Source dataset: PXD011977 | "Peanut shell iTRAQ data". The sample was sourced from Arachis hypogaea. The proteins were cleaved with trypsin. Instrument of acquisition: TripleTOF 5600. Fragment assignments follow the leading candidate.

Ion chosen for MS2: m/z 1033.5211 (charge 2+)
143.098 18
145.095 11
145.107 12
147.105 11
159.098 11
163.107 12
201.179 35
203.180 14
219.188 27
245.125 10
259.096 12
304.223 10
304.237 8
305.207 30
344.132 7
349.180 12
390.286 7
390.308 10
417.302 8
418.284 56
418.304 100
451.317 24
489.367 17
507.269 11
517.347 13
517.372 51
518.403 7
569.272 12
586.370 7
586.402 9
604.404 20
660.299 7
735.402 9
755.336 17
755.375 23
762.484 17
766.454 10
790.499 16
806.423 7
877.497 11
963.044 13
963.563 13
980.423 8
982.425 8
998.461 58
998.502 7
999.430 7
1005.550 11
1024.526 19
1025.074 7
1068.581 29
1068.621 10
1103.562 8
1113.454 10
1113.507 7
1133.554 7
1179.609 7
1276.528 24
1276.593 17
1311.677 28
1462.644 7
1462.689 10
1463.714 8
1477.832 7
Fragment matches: 245.125 is y2-NH3, 349.180 is y3, 390.308 is a1, 418.304 is b1, 489.367 is a2, 517.372 is b2, 569.272 is y5, 586.402 is b3-H2O, 604.404 is b3, 755.336 is y6, 762.484 is a4, 790.499 is b4, 980.423 is y8-H2O, 998.461 is y8, 1068.581 is b6, 1113.454 is y9, 1276.528 is y10, 1311.677 is b8, 1462.644 is y11
Peptide call: [+304.2054]-LVSWYDNEWGYSSR
Reliability: 99%
Formula: C88[13C]7H132N23[15N]O28 | Matched intensity: 44% | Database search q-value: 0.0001 | Neutral mass: 2065.028 Da | Stretches of unproven order: N7-E8, G10-Y11, S12-R14